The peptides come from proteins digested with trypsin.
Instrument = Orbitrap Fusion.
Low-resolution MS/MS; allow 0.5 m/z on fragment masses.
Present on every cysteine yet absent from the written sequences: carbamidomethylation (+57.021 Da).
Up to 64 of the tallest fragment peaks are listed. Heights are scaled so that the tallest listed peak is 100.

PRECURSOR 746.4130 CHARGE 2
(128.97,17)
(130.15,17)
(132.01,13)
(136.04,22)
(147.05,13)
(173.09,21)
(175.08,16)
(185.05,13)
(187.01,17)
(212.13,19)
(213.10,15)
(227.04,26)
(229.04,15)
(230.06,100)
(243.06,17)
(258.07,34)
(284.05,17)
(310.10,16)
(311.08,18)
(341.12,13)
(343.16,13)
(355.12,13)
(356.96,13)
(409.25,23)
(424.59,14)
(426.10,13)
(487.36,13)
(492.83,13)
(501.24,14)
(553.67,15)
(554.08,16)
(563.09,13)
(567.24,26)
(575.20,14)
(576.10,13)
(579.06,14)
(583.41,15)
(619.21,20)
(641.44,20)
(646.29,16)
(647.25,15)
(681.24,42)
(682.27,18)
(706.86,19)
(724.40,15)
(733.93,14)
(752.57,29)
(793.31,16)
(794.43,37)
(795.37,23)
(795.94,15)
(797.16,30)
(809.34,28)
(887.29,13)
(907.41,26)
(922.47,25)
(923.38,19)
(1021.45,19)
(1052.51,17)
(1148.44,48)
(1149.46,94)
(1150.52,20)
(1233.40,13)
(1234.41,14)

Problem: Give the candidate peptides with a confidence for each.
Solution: AASLGANLINGTVYK
Confidence: 0.99
Alternative assignments: none found

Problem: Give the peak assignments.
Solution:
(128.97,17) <y1-H2O+>
(130.15,17) <n/a>
(132.01,13) <n/a>
(136.04,22) <immonium Y>
(147.05,13) <y1+>
(173.09,21) <n/a>
(175.08,16) <n/a>
(185.05,13) <n/a>
(187.01,17) <n/a>
(212.13,19) <n/a>
(213.10,15) <n/a>
(227.04,26) <n/a>
(229.04,15) <n/a>
(230.06,100) <b3+>
(243.06,17) <n/a>
(258.07,34) <n/a>
(284.05,17) <n/a>
(310.10,16) <y2+>
(311.08,18) <n/a>
(341.12,13) <n/a>
(343.16,13) <b4+>
(355.12,13) <n/a>
(356.96,13) <n/a>
(409.25,23) <y3+>
(424.59,14) <n/a>
(426.10,13) <n/a>
(487.36,13) <n/a>
(492.83,13) <n/a>
(501.24,14) <n/a>
(553.67,15) <n/a>
(554.08,16) <n/a>
(563.09,13) <n/a>
(567.24,26) <y5+>
(575.20,14) <y11++>
(576.10,13) <n/a>
(579.06,14) <n/a>
(583.41,15) <n/a>
(619.21,20) <n/a>
(641.44,20) <n/a>
(646.29,16) <n/a>
(647.25,15) <n/a>
(681.24,42) <y6+>
(682.27,18) <y6+ M+1>
(706.86,19) <n/a>
(724.40,15) <n/a>
(733.93,14) <n/a>
(752.57,29) <n/a>
(793.31,16) <b9-H2O+>
(794.43,37) <y7+>
(795.37,23) <y7+ M+1>
(795.94,15) <n/a>
(797.16,30) <n/a>
(809.34,28) <n/a>
(887.29,13) <n/a>
(907.41,26) <y8+>
(922.47,25) <n/a>
(923.38,19) <n/a>
(1021.45,19) <y9+>
(1052.51,17) <n/a>
(1148.44,48) <n/a>
(1149.46,94) <y11+>
(1150.52,20) <y11+ M+1>
(1233.40,13) <n/a>
(1234.41,14) <n/a>

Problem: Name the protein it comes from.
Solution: Geranylgeranyl reductase (Tery_1823, Q114J4), residues 104 to 118.